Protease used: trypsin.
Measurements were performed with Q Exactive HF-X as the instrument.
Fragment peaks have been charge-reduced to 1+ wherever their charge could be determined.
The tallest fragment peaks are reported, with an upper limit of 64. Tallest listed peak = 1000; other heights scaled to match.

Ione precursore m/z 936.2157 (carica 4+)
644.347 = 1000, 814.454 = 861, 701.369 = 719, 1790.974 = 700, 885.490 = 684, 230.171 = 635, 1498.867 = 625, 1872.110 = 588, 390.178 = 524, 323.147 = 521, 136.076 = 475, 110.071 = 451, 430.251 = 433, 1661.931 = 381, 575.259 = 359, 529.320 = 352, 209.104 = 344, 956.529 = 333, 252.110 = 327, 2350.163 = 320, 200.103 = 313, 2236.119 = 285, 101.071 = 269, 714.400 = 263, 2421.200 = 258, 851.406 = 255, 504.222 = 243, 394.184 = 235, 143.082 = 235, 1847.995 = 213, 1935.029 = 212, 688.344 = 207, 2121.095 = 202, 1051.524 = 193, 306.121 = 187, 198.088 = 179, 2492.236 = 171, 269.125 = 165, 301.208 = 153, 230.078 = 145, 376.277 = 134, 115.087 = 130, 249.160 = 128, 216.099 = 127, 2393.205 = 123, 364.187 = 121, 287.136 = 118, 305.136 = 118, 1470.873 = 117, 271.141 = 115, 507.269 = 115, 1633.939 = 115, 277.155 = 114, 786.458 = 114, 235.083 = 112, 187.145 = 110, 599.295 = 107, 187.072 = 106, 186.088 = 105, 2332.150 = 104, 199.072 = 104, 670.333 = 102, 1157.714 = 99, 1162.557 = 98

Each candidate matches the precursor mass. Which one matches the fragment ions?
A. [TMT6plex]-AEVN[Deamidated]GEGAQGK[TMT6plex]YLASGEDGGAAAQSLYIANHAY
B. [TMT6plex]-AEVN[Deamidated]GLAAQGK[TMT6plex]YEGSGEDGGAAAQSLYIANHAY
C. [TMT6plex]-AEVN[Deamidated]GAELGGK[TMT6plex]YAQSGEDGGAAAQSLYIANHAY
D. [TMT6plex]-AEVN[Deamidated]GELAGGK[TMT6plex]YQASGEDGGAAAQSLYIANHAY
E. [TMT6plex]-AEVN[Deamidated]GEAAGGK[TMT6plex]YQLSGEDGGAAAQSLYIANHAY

[TMT6plex]-AEVN[Deamidated]GLAAQGK[TMT6plex]YEGSGEDGGAAAQSLYIANHAY, listed as B. Counting the matched b and y ions gives 18 for A, 24 for B, 18 for C, 18 for D and 18 for E.

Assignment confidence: high
What each peak is: 644.35 = b4, 814.45 = b6, 701.37 = b5, 1790.97 = b13, 885.49 = b7, 230.17 = cleaved tag, 1498.87 = b11, 390.18 = y3, 323.15 = ANH internal, 136.08 = Y immonium, 110.07 = H immonium, 430.25 = b2, 1661.93 = b12, 575.26 = y5, 529.32 = b3, 209.10 = HA internal, 956.53 = b8, 252.11 = NH internal, 2350.16 = b20, 200.10 = AQ internal, 2236.12 = b18, 101.07 = Q immonium, 2421.20 = b21, 851.41 = y7, 504.22 = y4, 394.18 = ANHA internal, 143.08 = AA internal, 1848.00 = b14, 1935.03 = b15, 688.34 = y6, 2121.10 = b17, 1051.52 = y9, 198.09 = QS-H2O internal, 2492.24 = b22, 269.13 = AQS-H2O internal, 301.21 = b1, 230.08 = DGG internal, 115.09 = AA-CO internal, 249.16 = LY-CO internal, 216.10 = QS internal, 2393.21 = a21, 364.19 = SLY internal, 287.14 = AQS internal, 1470.87 = a11, 271.14 = AAQ internal, 1633.94 = a12, 277.16 = LY internal, 786.46 = a6, 187.07 = EG internal, 186.09 = QG internal, 2332.15 = b20-H2O, 1162.56 = y10-NH3